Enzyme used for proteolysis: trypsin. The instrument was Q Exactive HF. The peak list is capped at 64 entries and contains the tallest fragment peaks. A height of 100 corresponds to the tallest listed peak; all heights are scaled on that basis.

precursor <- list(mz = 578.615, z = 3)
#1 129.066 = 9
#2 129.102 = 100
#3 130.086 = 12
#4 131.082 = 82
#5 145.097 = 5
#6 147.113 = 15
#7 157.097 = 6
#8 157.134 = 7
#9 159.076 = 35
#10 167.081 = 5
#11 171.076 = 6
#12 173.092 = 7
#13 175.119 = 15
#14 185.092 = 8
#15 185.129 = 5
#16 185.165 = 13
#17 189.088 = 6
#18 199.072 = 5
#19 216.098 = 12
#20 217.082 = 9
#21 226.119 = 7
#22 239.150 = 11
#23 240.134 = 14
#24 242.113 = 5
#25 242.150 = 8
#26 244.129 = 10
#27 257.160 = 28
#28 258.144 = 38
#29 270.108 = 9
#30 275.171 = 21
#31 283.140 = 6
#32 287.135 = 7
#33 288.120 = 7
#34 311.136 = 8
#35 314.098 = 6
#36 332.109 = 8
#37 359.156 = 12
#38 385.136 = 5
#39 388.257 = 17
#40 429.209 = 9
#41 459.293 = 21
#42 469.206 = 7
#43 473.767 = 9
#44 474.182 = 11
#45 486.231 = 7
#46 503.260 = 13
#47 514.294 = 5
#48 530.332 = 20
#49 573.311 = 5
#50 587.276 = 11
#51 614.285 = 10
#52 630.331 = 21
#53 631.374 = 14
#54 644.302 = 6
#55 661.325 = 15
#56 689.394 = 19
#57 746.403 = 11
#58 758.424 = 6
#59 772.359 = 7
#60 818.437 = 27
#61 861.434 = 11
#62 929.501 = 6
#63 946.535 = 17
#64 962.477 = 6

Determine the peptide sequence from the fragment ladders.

The uncharged mass of the precursor at m/z 578.615 (3+) is 1732.823 Da.

Take water plus a proton (19.018) as the start and read the y series from the C-terminus:
y1 147.113: +128.095 = K
y2 275.171: +128.058 = Q
y3 388.257: +113.086 = L/I
y4 459.293: +71.036 = A
y5 530.332: +71.039 = A
y6 631.374: +101.042 = T
y7 746.403: +115.029 = D
y8 861.434: +115.031 = D
y9 962.477: +101.043 = T
Last y ion to whole peptide (MH+): 771.35 = a gap that this step does not resolve

b series, N-terminal end first, starting from the mass of a proton (1.007):
b2 159.076: +158.069 = a gap that may be A + S, or G + T (this step gives no order)
b3 216.098: +57.022 = G
b4 287.135: +71.037 = A
b? 587.276: +300.141 = a gap that may be H + Y, or N + W (this step gives no order)
b? 644.302: +57.026 = G
b? 772.359: +128.057 = Q

Reading, N- to C-terminus: (158.069 Da)GA(300.141 Da)GQTDDTAALQK (unresolved stretches are given as masses). Read L as L or I.

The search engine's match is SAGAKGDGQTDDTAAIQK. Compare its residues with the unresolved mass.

158.069 Da is SA, whose residues add up to 158.069.
300.141 Da is KGD, whose residues add up to 300.143.
Its calculated mass is 1732.823 Da, and the precursor gives 1732.823.

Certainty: 0.99
Fragment matches: 129.102: y1-H2O; 130.086: y1-NH3; 131.082: a2; 147.113: y1; 159.076: b2; 216.098: b3; 226.119: int TAA-H2O; 244.129: int TAA; 257.160: y2-H2O; 258.144: y2-NH3; 270.108: int DTA-H2O; 275.171: y2; 287.135: b4; 288.120: int DTA; 314.098: int TDD-H2O; 332.109: int TDD; 359.156: int DTAA; 388.257: y3; 459.293: y4; 530.332: y5; 587.276: b7; 631.374: y6; 644.302: b8; 746.403: y7; 772.359: b9; 861.434: y8; 962.477: y9